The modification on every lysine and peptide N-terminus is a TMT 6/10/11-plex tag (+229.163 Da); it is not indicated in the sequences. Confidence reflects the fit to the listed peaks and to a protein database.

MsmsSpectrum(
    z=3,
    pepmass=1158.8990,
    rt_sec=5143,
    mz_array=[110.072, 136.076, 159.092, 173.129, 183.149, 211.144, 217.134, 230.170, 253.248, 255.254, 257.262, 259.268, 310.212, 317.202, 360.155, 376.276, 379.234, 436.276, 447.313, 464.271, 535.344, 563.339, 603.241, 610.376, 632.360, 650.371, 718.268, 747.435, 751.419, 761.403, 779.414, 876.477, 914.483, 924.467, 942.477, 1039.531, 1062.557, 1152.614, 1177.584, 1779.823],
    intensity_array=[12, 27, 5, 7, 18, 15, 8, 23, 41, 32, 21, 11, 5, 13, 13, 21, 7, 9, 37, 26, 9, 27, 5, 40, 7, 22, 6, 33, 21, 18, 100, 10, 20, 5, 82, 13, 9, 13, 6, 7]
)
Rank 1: SFVSEYPIVSIEDPFDQDDWEHYAK
Estimated probability: 99%
Mods: only the fixed ones
Molecular formula: C155[13C]8H230N32[15N]2O50
Calculated monoisotopic mass: 3473.6709 Da
Precursor mass error: +1.2 ppm
Cleavages seen: 16 of 24
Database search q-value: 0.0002
Protein: phosphopyruvate hydratase (KIW84_031434, A0A9D4XT24)
Protein's organism: Pisum sativum
Neutral mass: 3473.675 Da
Marked peaks:
- imm H, 110.072
- imm Y, 136.076
- imm W, 159.092
- int(PI-CO), 183.149
- int(PI), 211.144
- whole tag, 230.170
- int(PIV), 310.212
- b1, 317.202
- int(DPF), 360.155
- y1, 376.276
- a2, 436.276
- y2, 447.313
- b2, 464.271
- a3, 535.344
- b3, 563.339
- int(PFDQD), 603.241
- y3, 610.376
- b4-H2O, 632.360
- b4, 650.371
- int(PFDQDD), 718.268
- y4, 747.435
- a5, 751.419
- b5-H2O, 761.403
- b5, 779.414
- y5, 876.477
- a6, 914.483
- b6-H2O, 924.467
- b6, 942.477
- b7, 1039.531
- y6, 1062.557
- b8, 1152.614
- y7, 1177.584
- y12, 1779.823

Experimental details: The sample was sourced from Lathyrus oleraceus subsp. oleraceus. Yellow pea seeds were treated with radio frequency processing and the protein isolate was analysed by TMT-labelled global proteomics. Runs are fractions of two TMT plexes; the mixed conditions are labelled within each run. Proteolysis was carried out with trypsin. Instrument of acquisition: Q Exactive.